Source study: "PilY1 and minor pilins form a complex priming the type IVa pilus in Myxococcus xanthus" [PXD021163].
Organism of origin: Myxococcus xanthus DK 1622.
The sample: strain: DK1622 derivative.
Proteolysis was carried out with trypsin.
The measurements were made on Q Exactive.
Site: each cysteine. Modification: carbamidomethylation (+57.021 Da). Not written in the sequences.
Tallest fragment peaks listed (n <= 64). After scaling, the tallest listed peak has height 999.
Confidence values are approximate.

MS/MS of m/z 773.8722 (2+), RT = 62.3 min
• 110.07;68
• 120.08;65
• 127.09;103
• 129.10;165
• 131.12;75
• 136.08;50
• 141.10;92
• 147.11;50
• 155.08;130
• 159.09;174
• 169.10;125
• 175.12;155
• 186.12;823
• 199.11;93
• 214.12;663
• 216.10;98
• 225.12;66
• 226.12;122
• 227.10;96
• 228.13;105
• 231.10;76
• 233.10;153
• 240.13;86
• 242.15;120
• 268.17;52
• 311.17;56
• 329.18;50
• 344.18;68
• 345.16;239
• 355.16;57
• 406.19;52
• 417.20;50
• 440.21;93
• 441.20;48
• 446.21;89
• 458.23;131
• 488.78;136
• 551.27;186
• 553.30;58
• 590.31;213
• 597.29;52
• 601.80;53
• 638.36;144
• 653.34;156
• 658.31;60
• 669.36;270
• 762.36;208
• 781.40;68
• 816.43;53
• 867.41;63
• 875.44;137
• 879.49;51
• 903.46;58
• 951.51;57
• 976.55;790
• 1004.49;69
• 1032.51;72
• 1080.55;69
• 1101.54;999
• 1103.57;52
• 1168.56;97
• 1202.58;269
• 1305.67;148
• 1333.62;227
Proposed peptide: NVMTPELGDALCAR
Confidence in the match: 0.99
Modified residues: only the fixed ones; Elemental formula: C63H107N19O22S2; Monoisotopic mass: 1545.7279 Da; Precursor error: +1.2 ppm; Cleavages seen: 9 of 13; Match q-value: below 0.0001; Protein: Enoyl-CoA hydratase/isomerase family protein (MXAN_6608, Q1CXZ7); Location: 28-41; Protein's organism: Myxococcus xanthus; Measured neutral mass: 1545.730 Da; Order not fixed by the main ion series: N1-V2, G8-D9, A10-L11, C12-A13
Ion assignments:
• 110.07;68 <?>
• 120.08;65 <?>
• 127.09;103 <?>
• 129.10;165 <?>
• 131.12;75 <?>
• 136.08;50 <?>
• 141.10;92 <?>
• 147.11;50 <?>
• 155.08;130 <?>
• 159.09;174 <?>
• 169.10;125 <?>
• 175.12;155 <y(1)>
• 186.12;823 <a(2)>
• 199.11;93 <TP internal>
• 214.12;663 <b(2)>
• 216.10;98 <?>
• 225.12;66 <?>
• 226.12;122 <?>
• 227.10;96 <PE internal>
• 228.13;105 <?>
• 231.10;76 <?>
• 233.10;153 <MT internal>
• 240.13;86 <?>
• 242.15;120 <?>
• 268.17;52 <?>
• 311.17;56 <?>
• 329.18;50 <?>
• 344.18;68 <?>
• 345.16;239 <b(3)>
• 355.16;57 <?>
• 406.19;52 <y(3)>
• 417.20;50 <?>
• 440.21;93 <?>
• 441.20;48 <?>
• 446.21;89 <b(4)>
• 458.23;131 <?>
• 488.78;136 <?>
• 551.27;186 <y(10)^2>
• 553.30;58 <?>
• 590.31;213 <y(5)>
• 597.29;52 <?>
• 601.80;53 <y(11)^2>
• 638.36;144 <?>
• 653.34;156 <?>
• 658.31;60 <y(12)-H2O^2>
• 669.36;270 <?>
• 762.36;208 <y(7)>
• 781.40;68 <?>
• 816.43;53 <?>
• 867.41;63 <?>
• 875.44;137 <y(8)>
• 879.49;51 <?>
• 903.46;58 <?>
• 951.51;57 <?>
• 976.55;790 <?>
• 1004.49;69 <y(9)>
• 1032.51;72 <?>
• 1080.55;69 <?>
• 1101.54;999 <y(10)>
• 1103.57;52 <?>
• 1168.56;97 <?>
• 1202.58;269 <y(11)>
• 1305.67;148 <?>
• 1333.62;227 <y(12)>
Probable second peptide in the scan: IQPQEGIALSFESK (2+, m/z 773.91): 147.11 [y(1)], 242.15 [b(2)], 597.29 [y(5)], 781.40 [y(7)], 951.51 [y(9)], 1080.55 [y(10)], 1305.67 [y(12)]